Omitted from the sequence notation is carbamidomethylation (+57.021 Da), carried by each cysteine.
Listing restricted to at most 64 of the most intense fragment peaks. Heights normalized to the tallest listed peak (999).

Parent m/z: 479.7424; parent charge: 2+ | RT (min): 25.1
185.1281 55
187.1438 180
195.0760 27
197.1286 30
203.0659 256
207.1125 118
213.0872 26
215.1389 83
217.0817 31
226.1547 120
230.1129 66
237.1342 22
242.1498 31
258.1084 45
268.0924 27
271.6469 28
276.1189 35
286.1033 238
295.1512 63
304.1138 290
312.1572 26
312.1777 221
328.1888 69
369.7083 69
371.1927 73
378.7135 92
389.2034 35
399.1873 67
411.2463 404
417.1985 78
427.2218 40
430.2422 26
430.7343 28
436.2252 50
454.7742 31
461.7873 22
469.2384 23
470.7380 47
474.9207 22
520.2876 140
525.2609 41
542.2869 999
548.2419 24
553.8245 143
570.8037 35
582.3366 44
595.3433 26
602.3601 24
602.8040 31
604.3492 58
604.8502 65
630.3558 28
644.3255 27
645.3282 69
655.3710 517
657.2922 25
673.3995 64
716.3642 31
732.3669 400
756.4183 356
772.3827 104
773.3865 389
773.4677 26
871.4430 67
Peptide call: SDTLMVHR (0.99)
Formula: C39H67N13O13S; Theoretical neutral mass: 957.4702 Da; Matched intensity: 64%; Cleavages seen: 6 of 7; Protein's organism: Chaetomium thermophilum; Observed mass: 957.470 Da; Stretches of unproven order: H7-R8
Peak labels:
- 187.1438: internal TL-28
- 197.1286: internal TL-18
- 203.0659: b2
- 215.1389: internal TL
- 217.0817: internal DT
- 237.1342: internal VH
- 271.6469: y4^2+
- 276.1189: a3
- 286.1033: b3-18
- 295.1512: y2-17
- 304.1138: b3
- 312.1777: y2
- 328.1888: y5^2+
- 369.7083: y6-18^2+
- 378.7135: y6^2+
- 389.2034: a4
- 399.1873: b4-18
- 411.2463: y3
- 417.1985: b4
- 427.2218: y7-18^2+
- 436.2252: y7^2+
- 470.7380: prec-18^2+
- 525.2609: y4-17
- 542.2869: y4
- 548.2419: b5
- 655.3710: y5
- 756.4183: y6
- 871.4430: y7

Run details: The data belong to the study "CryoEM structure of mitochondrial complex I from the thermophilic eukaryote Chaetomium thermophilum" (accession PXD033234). Organism(s): Thermochaetoides thermophila. The proteins underwent trypsin digestion. Spectra were acquired by HCD fragmentation; the instrument was Orbitrap Fusion Lumos.